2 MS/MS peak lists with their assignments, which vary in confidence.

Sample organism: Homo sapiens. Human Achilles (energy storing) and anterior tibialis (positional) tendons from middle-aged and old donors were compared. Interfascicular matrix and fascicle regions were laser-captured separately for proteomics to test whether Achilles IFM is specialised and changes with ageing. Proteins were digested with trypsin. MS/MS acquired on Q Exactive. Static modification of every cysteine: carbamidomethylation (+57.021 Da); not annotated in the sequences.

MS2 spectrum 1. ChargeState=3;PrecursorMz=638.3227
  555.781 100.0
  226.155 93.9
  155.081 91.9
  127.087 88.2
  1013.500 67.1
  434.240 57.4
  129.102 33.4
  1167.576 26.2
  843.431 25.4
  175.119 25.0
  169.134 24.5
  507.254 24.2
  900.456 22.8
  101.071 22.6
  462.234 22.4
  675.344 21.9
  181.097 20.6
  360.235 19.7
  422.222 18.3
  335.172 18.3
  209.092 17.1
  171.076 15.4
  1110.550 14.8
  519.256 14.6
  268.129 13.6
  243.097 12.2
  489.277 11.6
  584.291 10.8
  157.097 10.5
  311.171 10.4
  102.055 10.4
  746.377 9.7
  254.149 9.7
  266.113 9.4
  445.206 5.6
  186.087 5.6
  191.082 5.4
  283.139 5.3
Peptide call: GQTGFPGLTGPPGSQGELGR [high]
Mods: none
Formula: C82H129N25O28
Theoretical neutral mass: 1911.9439 Da
Protein's organism: Homo sapiens
Neutral mass: 1911.946 Da
Assignments: {"y1": 175.119, "y7": 746.377, "y9": 900.456, "b2": 186.087, "b11": 1013.500, "b12": 1110.550, "b13": 1167.576, "y11-NH3++": 519.256, "Q immonium": 101.071, "E immonium": 102.055}

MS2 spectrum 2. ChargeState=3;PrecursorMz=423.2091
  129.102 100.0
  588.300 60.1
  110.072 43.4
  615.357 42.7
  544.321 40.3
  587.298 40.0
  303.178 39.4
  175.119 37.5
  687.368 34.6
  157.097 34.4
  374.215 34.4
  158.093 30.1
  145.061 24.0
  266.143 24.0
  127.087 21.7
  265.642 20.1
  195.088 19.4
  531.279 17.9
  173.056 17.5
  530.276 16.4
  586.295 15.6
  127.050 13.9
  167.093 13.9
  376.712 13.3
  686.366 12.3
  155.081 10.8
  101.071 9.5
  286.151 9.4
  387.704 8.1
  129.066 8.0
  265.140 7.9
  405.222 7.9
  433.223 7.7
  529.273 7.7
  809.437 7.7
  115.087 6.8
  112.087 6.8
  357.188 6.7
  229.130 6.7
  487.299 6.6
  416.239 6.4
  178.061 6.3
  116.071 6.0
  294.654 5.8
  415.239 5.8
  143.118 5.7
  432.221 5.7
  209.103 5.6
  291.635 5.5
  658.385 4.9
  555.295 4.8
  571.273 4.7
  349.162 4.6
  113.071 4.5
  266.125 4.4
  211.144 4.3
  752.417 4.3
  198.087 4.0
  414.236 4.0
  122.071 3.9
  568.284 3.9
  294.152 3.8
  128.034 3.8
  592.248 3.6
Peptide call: no peptide assigned
Neutral mass: 1266.605 Da